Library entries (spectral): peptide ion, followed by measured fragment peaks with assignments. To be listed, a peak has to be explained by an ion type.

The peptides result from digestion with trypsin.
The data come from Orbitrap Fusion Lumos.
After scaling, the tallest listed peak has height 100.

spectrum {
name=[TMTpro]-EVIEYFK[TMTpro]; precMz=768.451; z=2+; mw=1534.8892
305.21=27% intact tag
406.26=12% a(1)+
434.26=100% b(1)+
451.32=63% y(1)+
505.33=14% a(2)+
533.32=72% b(2)+
598.39=52% y(2)+
646.41=52% b(3)+
759.44=7% prec-H2O++
761.45=59% y(3)+
775.45=88% b(4)+
872.49=8% y(4)-H2O+
890.49=46% y(4)+
910.52=7% a(5)+
938.51=50% b(5)+
1003.58=27% y(5)+
1057.59=9% a(6)+
1085.58=25% b(6)+
1102.65=19% y(6)+
}
How sure: secure, 99%

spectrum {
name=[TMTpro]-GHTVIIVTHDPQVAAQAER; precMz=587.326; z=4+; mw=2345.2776
110.07=28% Imm-H
175.12=15% y(1)+
226.12=18% int. PQ
239.11=7% int. HT
250.15=42% b(2)++
253.09=22% int. HD
291.67=60% b(3)-H2O++
300.67=60% b(3)++
341.20=29% b(4)-H2O++
350.21=38% b(4)++
354.14=27% int. THD
362.24=21% b(1)+
375.20=10% y(3)+
397.74=13% b(5)-H2O++
406.75=40% b(5)++
453.21=12% int. VTHD
459.93=10% b(10)+++
463.29=17% b(6)++
471.30=7% a(2)+
476.75=8% y(9)-NH3++
485.26=11% y(9)++
499.29=29% b(2)+
503.26=11% y(4)+
512.83=4% b(7)++
554.34=7% b(8)-H2O++
574.29=28% y(5)+
582.33=4% b(3)-H2O+
600.34=10% b(3)+
611.30=6% y(11)++
645.33=55% y(6)+
661.83=5% y(12)++
689.39=23% b(10)++
699.41=13% b(4)+
711.36=7% y(13)++
744.40=39% y(7)+
767.90=8% y(14)++
792.94=3% b(12)-H2O++
801.95=14% b(12)++
812.49=9% b(5)+
824.45=5% y(15)++
855.43=9% y(8)-NH3+
872.45=18% y(8)+
925.58=6% b(6)+
952.48=7% y(9)-NH3+
969.51=100% y(9)+
1024.65=3% b(7)+
1084.54=22% y(10)+
1221.60=5% y(11)+
1322.64=6% y(12)+
}
How sure: secure, 99%

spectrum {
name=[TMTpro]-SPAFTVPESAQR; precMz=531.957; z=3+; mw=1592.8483
120.08=21% Imm-F
305.21=15% intact tag
344.17=19% y(6)++
392.25=36% b(1)+
461.25=18% y(4)+
560.34=50% b(3)+
590.29=14% y(5)+
670.31=5% y(6)-NH3+
679.41=5% a(4)+
687.34=100% y(6)+
707.40=22% b(4)+
786.40=4% y(7)+
790.44=29% b(5)-H2O+
808.45=14% b(5)+
887.46=3% y(8)+
889.51=3% b(6)-H2O+
}
How sure: secure, 99%